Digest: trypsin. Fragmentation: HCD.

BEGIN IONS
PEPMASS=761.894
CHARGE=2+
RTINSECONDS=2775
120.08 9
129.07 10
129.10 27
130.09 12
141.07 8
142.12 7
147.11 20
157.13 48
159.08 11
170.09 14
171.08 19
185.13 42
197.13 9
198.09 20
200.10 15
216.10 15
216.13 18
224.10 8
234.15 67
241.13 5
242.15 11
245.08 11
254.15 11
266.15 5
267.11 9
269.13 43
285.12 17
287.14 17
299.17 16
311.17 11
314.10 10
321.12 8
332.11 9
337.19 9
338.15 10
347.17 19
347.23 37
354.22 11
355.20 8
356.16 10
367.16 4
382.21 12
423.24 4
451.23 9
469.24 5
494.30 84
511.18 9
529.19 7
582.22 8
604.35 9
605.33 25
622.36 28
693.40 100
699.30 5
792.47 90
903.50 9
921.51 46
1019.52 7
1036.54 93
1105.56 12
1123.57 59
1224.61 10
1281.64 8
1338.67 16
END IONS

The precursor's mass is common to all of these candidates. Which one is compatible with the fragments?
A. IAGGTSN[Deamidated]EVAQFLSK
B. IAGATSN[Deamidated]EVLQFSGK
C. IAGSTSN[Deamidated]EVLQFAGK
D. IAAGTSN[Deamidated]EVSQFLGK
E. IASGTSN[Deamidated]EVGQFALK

Answer: A, IAGGTSN[Deamidated]EVAQFLSK.

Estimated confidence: 99%
Matched peaks: 120.08 is imm(F), 129.07 is int(AG), 129.10 is y1-H2O, 130.09 is y1-NH3, 141.07 is int(GT-H2O), 147.11 is y1, 157.13 is a2, 159.08 is int(GT), 185.13 is b2, 198.09 is int(GGT-H2O), 200.10 is int(AQ), 216.10 is int(GGT), 216.13 is y2-H2O, 234.15 is y2, 242.15 is b3, 245.08 is int(N[Deamidated]E), 287.14 is int(AGGT), 299.17 is b4, 314.10 is int(SN[Deamidated]E-H2O), 332.11 is int(SN[Deamidated]E), 347.17 is int(AQF), 347.23 is y3, 382.21 is b5-H2O, 469.24 is b6-H2O, 494.30 is y4, 604.35 is y5-H2O, 605.33 is y5-NH3, 622.36 is y5, 693.40 is y6, 792.47 is y7, 903.50 is y8-H2O, 921.51 is y8, 1019.52 is y9-NH3, 1036.54 is y9, 1105.56 is y10-H2O, 1123.57 is y10, 1224.61 is y11, 1281.64 is y12, 1338.67 is y13